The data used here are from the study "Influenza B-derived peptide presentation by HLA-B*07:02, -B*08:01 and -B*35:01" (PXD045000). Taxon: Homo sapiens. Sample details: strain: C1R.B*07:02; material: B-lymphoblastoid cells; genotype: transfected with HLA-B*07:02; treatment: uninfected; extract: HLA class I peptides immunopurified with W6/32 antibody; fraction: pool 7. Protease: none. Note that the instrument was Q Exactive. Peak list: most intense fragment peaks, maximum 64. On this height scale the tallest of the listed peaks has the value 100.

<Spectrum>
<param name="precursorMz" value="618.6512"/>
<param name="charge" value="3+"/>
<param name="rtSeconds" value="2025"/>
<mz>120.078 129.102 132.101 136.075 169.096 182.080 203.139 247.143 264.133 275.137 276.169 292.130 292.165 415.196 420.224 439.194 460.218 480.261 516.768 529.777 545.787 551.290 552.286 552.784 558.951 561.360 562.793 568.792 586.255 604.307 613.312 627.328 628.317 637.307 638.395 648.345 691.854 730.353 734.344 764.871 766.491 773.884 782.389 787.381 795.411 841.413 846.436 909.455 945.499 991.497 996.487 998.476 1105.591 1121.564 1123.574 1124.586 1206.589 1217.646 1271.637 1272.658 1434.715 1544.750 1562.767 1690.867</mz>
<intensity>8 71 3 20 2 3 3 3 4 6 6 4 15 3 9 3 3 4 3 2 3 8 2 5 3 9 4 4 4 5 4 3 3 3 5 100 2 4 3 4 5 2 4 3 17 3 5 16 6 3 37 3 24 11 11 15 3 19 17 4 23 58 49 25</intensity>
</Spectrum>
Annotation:
mz,ion
182.080,y1 +Y
480.261,y4 +RAA
551.290,y5 +A
648.345,y6 +P
795.411,y7 +F
909.455,y8 +N
996.487,y9 +S
1124.586,y10 +K
562.793,y10 2+
1271.637,y11 +F
1434.715,y12 +Y
1562.767,y13 +Q
1690.867,y14 +K
292.165,b2 +YK
420.224,b3 +Q
730.353,b5 +YF
1206.589,b9
627.328,y11-H2O 2+
1544.750,y13-H2O
275.137,b2-NH3
841.413,b6-NH3
169.096,int(PA)
264.133,int(QY-CO)
276.169,int(FK)
292.130,int(QY)
439.194,int(QYF)
120.078,imm F
136.075,imm Y
Leading candidate: YKQYFKSNFPARAAY
P(correct): 0.99
Other candidates: none close
Calculated mass: 1852.9261 Da; Source protein: 2-iminobutanoate/2-iminopropanoate deaminase (RIDA, P52758); Observed mass: 1852.932 Da; Residues the ladder does not order: R12-A14